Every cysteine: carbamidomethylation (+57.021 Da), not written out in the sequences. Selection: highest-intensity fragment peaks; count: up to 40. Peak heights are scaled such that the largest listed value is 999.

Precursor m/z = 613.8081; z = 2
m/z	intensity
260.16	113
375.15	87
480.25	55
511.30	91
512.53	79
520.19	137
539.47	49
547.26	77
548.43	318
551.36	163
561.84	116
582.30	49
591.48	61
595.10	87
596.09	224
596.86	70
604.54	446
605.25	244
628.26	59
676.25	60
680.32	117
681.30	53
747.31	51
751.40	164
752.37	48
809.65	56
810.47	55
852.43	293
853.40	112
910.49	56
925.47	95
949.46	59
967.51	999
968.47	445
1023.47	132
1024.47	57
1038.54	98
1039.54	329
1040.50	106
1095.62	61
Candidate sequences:
1. MKDTAEAYLGK | 99%
PTMs: none
Chemical formula: C53H87N13O18S
Explained intensity: 67%
Assigned peaks:
260.16	113	b2
375.15	87	b3
480.25	55	y4
511.30	91	unknown
512.53	79	unknown
520.19	137	unknown
539.47	49	y10-H2O(2+)
547.26	77	b5
548.43	318	y10(2+)
551.36	163	y5
561.84	116	unknown
582.30	49	unknown
591.48	61	unknown
595.10	87	unknown
596.09	224	unknown
596.86	70	unknown
604.54	446	p-H2O(2+)
605.25	244	unknown
628.26	59	unknown
676.25	60	b6
680.32	117	y6
681.30	53	y6 iso1
747.31	51	b7
751.40	164	y7
752.37	48	y7 iso1
809.65	56	unknown
810.47	55	unknown
852.43	293	y8
853.40	112	y8 iso1
910.49	56	b8
925.47	95	unknown
949.46	59	y9-H2O
967.51	999	y9
968.47	445	y9 iso1
1023.47	132	b9
1024.47	57	b9 iso1
1038.54	98	unknown
1039.54	329	unknown
1040.50	106	unknown
1095.62	61	y10

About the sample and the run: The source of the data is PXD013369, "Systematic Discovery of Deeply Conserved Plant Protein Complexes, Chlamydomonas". The sample was taken from Chlamydomonas reinhardtii. Conditions of this sample: run type: fraction series; material: whole cells; fraction: 50. For digestion, trypsin was used. The spectra were recorded with CID fragmentation. Fragment tolerance: 0.5 m/z.